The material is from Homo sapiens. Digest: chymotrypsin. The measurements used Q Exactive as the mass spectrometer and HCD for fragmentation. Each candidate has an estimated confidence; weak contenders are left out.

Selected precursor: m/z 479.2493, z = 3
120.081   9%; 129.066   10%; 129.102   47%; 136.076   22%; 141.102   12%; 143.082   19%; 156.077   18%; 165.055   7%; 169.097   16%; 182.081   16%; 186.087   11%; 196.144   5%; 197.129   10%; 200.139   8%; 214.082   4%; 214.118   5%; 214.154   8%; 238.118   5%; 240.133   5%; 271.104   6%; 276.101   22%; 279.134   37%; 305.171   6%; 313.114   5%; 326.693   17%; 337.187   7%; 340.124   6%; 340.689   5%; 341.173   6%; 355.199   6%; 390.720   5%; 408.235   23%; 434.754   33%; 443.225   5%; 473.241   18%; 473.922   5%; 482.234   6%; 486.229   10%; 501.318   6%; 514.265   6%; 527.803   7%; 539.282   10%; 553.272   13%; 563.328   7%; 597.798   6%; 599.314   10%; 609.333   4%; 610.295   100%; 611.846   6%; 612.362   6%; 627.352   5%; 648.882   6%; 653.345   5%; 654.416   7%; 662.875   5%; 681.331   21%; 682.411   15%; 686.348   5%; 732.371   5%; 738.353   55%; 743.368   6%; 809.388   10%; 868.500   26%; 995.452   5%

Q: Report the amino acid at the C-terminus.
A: It is tyrosine (Y).

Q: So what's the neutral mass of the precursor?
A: 1434.726 Da; that is (m/z − 1.00728) times 3.

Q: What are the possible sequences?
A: QLAKDAAGAGARSGY 0.99

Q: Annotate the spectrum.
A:
- imm Y, 136.076
- y1+, 182.081
- int(GAG), 186.087
- a2+, 214.154
- b6-H2O++, 305.171
- b7-H2O++, 340.689
- y7++, 341.173
- parent-H2O+++, 473.241
- y4+, 482.234
- b5-NH3+, 539.282
- y5+, 553.272
- y13++, 597.798
- b13++, 599.314
- b6-H2O+, 609.333
- y6+, 610.295
- b6+, 627.352
- y7+, 681.331
- y8+, 738.353
- y9+, 809.388
- y11+, 995.452

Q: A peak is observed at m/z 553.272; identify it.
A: For m/z 553.272, the assignment is y5+: the last 5 residues (ARSGY), charge 1+.

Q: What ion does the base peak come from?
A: The peak at m/z 610.295 is y6+: the last 6 residues (GARSGY), charge 1+.